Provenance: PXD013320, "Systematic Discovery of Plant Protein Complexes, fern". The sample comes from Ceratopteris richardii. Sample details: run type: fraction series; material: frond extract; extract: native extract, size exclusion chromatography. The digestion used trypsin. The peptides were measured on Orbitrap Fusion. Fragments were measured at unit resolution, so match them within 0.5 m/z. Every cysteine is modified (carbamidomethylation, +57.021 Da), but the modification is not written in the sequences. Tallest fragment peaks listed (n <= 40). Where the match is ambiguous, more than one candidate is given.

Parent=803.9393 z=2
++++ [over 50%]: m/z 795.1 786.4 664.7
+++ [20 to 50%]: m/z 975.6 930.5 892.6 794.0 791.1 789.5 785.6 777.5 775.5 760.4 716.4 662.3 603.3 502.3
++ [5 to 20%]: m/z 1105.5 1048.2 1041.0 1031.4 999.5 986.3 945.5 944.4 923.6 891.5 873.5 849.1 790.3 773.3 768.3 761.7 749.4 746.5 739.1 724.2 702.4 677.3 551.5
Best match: EYAEALTLLTDLVR, 0.90
Modified residues: none
Formula: C72H119N17O24
Theoretical neutral mass: 1605.8614 Da
Precursor mass error: +1.7 ppm
Share of listed intensity explained: 24%
Cleavages seen: 4 of 13
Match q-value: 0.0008
Observed mass: 1605.864 Da
Stretches of unproven order: E1-L6, T7-L8, D11-R14
Identified fragments: 502.3 y4, 603.3 y5, 677.3 b6, 716.4 y6, 795.1 precursor-H2O^2, 891.5 b8, 930.5 y8, 1105.5 b10